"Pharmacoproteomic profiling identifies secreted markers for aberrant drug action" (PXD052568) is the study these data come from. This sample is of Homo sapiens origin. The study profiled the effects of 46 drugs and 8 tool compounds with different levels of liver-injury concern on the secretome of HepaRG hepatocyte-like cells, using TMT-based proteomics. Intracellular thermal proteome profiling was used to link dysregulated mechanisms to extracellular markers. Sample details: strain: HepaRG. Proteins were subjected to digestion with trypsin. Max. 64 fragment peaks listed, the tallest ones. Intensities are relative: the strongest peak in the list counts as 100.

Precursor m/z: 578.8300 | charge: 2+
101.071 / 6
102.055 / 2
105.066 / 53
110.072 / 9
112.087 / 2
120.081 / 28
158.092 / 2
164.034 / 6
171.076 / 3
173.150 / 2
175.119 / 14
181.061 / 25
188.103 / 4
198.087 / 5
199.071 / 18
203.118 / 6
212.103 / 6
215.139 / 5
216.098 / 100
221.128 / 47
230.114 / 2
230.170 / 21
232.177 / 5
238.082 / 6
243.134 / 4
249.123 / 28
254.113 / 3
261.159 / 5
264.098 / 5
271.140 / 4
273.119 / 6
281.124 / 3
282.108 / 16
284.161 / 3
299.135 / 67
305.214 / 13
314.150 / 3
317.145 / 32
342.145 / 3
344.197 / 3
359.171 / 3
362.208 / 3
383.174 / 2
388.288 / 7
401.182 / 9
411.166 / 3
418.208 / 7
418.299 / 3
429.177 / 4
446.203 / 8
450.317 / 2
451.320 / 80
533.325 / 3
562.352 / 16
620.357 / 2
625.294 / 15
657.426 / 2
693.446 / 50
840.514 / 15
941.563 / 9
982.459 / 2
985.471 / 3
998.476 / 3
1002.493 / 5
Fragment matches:
451.32 → y1 +K(tmtpro)
693.45 → y3 +LE
840.51 → y4 +F
941.56 → y5 +T
216.10 → b2 +SQ
317.15 → b3 +T
562.35 → y2-H2O
198.09 → b2-H2O
199.07 → b2-NH3
299.14 → b3-H2O
446.20 → b4-H2O
188.10 → a2
212.10 → int(QT-H2O)
215.14 → int(LE-CO)
221.13 → int(TF-CO)
230.11 → int(QT)
243.13 → int(LE)
249.12 → int(TF)
261.16 → int(FL)
344.20 → int(TFL-H2O)
362.21 → int(TFL)
101.07 → immonium Q
102.06 → immonium E
120.08 → immonium F
305.21 → intact tag
First choice: SQTFLEK(tmtpro)
Probability correct: 0.90
Monoisotopic mass: 1155.6460 Da
Matched intensity: 67%